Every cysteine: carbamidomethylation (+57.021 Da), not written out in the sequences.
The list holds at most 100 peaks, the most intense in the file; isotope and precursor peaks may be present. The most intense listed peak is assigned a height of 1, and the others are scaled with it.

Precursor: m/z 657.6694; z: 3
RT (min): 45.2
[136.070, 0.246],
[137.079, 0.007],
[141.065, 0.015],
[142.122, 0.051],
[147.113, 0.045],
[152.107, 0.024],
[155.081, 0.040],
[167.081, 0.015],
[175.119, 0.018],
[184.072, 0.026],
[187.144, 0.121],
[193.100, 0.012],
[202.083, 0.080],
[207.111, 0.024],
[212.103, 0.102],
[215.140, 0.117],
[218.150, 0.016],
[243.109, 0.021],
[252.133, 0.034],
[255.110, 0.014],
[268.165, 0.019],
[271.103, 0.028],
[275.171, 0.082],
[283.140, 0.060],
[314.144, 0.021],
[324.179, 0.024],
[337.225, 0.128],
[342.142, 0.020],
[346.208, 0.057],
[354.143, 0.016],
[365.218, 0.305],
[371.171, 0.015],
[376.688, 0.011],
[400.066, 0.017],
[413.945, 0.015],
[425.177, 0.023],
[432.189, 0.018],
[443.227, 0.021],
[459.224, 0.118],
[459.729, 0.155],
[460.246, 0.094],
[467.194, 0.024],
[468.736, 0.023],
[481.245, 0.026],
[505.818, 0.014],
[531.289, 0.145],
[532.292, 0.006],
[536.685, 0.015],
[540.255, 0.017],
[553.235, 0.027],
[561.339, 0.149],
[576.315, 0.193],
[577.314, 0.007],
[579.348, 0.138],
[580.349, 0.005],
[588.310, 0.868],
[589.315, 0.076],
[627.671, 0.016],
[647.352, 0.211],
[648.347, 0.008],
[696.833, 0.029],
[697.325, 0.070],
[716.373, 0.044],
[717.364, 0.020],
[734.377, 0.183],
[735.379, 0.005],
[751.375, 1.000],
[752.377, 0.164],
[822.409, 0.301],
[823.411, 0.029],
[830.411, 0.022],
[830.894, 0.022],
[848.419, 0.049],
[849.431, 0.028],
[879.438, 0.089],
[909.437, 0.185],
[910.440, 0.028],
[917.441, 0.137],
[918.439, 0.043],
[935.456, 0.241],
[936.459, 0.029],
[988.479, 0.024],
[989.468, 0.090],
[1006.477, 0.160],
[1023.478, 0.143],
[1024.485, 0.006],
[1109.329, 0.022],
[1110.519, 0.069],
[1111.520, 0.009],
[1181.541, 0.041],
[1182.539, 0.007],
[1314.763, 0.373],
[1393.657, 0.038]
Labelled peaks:
* 147.11 = y1
* 155.08 = internal PG
* 184.07 = internal SN-H2O
* 187.14 = a2
* 202.08 = internal SN
* 212.10 = internal PN
* 215.14 = b2
* 218.15 = y2
* 243.11 = internal GAN
* 252.13 = internal PPG
* 268.17 = internal PGI
* 275.17 = y3
* 283.14 = internal PNA
* 314.14 = internal GANA
* 346.21 = y4
* 365.22 = internal PPGI
* 443.23 = y5-NH3
* 460.25 = y5
* 531.29 = y6
* 532.29 = y6 isotope
* 561.34 = b6-H2O
* 576.32 = internal PPGIPN
* 577.31 = internal PPGIPN isotope
* 579.35 = b6
* 580.35 = b6 isotope
* 588.31 = y7
* 589.32 = y7 isotope
* 696.83 = y15++
* 751.38 = y8
* 752.38 = y8 isotope
* 822.41 = y9
* 823.41 = y9 isotope
* 830.41 = y18++
* 909.44 = y10
* 910.44 = y10 isotope
* 1023.48 = y11
* 1024.49 = y11 isotope
* 1110.52 = y12
* 1111.52 = y12 isotope
* 1181.54 = y13
* 1182.54 = y13 isotope
Candidates: {"LTPPGIPNASNSAYGANAGAK": "almost certain, 99%"}
Mods: none | Formula: C85H135N25O29 | Monoisotopic mass: 1969.9858 Da | Intensity explained: 61% | Backbone bonds with an ion: 16 of 20 | Organism: Sordaria macrospora | Order not shown by the fragments: L1-T2, P4-I6, P7-N8

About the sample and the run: The sample under study is from Sordaria macrospora. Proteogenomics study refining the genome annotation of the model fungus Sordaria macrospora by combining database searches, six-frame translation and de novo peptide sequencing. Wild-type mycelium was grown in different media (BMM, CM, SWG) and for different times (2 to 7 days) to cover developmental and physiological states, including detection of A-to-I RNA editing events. Experimental condition: strain: R19027 (wild type); genotype: wild type; genome: PRJNA391581; material: mycelium; time: 7 days; medium: BMM liquid medium; method: trypsin digestion, pH 8. Cleavage enzyme: trypsin.